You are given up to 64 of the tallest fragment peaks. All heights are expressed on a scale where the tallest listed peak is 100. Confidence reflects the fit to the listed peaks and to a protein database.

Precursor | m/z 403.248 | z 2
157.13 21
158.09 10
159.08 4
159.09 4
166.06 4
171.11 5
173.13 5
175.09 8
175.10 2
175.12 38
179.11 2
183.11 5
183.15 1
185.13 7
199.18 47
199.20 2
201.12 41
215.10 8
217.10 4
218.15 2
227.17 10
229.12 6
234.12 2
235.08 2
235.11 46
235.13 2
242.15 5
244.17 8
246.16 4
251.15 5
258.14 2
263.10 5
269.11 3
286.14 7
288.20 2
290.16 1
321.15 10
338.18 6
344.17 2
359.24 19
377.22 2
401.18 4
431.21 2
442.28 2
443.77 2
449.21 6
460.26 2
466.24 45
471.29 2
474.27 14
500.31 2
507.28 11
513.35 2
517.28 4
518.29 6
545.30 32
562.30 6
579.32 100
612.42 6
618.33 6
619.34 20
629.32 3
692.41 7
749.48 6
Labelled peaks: 175.12 = y1 +R, 338.18 = y2 +Y, 466.24 = y4 +GA, 579.32 = y5 +I, 290.16 = y5++, 692.41 = y6 +I, 227.17 = b2 +LI, 158.09 = y1-NH3, 321.15 = y2-NH3, 449.21 = y4-NH3, 562.30 = y5-NH3, 199.18 = a2, 171.11 = int IG, 235.11 = int AY, 242.15 = int IGA
Ranked matches:
#1 LIIGAYR - 99%
Modifications: none; Formula: C38H64N10O9; Calculated monoisotopic mass: 804.4858 Da; Share of listed intensity explained: 52%; Bonds covered: 5 of 6; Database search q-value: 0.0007; Protein's organism: Ruegeria pomeroyi; Residues the ladder does not order: G4-A5

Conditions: Organisms in this study: Alteromonas macleodii and Ruegeria pomeroyi DSS-3. Sample details: strain: DSS-3; material: cells; medium: acetate. Digestion: trypsin. What were the spectra measured on? Orbitrap Fusion.